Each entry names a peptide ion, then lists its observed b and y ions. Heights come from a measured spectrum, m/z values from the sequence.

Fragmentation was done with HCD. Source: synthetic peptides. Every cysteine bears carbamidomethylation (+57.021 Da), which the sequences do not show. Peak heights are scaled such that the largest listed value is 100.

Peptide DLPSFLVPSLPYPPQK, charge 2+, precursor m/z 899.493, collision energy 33
147.113   100 [y1]
229.118   84 [b2]
632.340   50 [y5]
869.477   28 [b8]
469.277   23 [y4]
1472.815   15 [y13]
413.203   13 [b4]
1385.783   10 [y12]
1125.630   10 [y10]
560.271   9 [b5]
956.509   9 [b9]
772.424   7 [b7]
1069.593   6 [b10]
326.171   6 [b3]
842.477   6 [y7]
372.224   4 [y3]

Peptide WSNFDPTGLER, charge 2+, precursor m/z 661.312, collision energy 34
672.367   100 [y6]
1135.538   20 [y10]
787.394   17 [y7]
1048.506   15 [y9]
175.119   10 [y1]
934.463   9 [y8]
474.267   7 [y4]
274.119   6 [b2]
575.315   4 [y5]
388.162   3 [b3]
304.162   3 [y2]
336.687   2 [y6 2+]
1147.505   1 [b10]
417.246   1 [y3]

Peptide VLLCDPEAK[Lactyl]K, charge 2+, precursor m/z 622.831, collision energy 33
644.361   100 [y5]
213.160   60 [b2]
759.388   27 [y6]
347.229   22 [y2]
147.113   21 [y1]
418.266   17 [y3]
326.244   6 [b3]
547.309   4 [y4]
322.684   2 [y5 2+]

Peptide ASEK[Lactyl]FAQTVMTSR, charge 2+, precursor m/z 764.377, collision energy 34
1040.519   100 [y9]
893.451   95 [y8]
822.414   47 [y7]
175.119   42 [y1]
694.355   35 [y6]
494.239   23 [y4]
363.199   19 [y3]
1240.635   19 [y10]
593.308   18 [y5]
488.235   14 [b4]
262.151   7 [y2]
1369.678   7 [y11]
159.076   6 [b2]
288.119   4 [b3]
706.341   4 [b6]